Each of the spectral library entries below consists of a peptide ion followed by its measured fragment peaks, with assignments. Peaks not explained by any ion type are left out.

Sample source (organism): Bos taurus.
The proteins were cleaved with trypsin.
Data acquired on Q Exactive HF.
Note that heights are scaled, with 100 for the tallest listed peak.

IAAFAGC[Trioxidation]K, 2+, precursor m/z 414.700
84.081 27 immonium K-NH3
86.097 100 immonium L/I
120.081 8 immonium F
129.102 29 y1-H2O
130.086 19 y1-NH3
147.113 33 y1
157.133 24 a2
185.129 24 b2
256.165 5 b3
290.148 3 int AAF
298.106 11 y2
355.128 10 y3
426.165 18 y4
573.229 5 y5
644.267 3 y6
P(correct): 0.90

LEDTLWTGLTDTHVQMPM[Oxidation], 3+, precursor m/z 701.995
159.092 11 immonium W
166.053 17 y1
199.108 19 y2-CH4SO
215.139 20 a2
217.081 5 int DT
243.134 15 b2
263.106 100 y2
288.134 3 int WT
300.170 3 int LW
328.113 5 int EDT-H2O
330.168 3 a3
346.124 4 int EDT
358.161 8 b3
365.193 2 int HVQ
394.146 9 y3
401.217 2 int TLW
431.213 2 a4
441.196 10 b4-H2O
459.207 12 b4
466.240 2 int THVQ
572.296 5 b5
740.361 2 b6-H2O
1075.457 3 y9
1245.557 2 y11
P(correct): 0.98

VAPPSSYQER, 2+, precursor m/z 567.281
84.045 2 immonium E-H2O
136.076 3 immonium Y
143.118 4 a2
171.113 4 b2
175.119 5 y1
258.109 3 int QE
268.164 1 b3
433.704 23 y7++
473.225 2 y8-H2O++
482.231 100 y8++
595.280 2 y4
682.318 2 y5
769.346 6 y6
866.403 18 y7
963.450 5 y8
P(correct): 0.99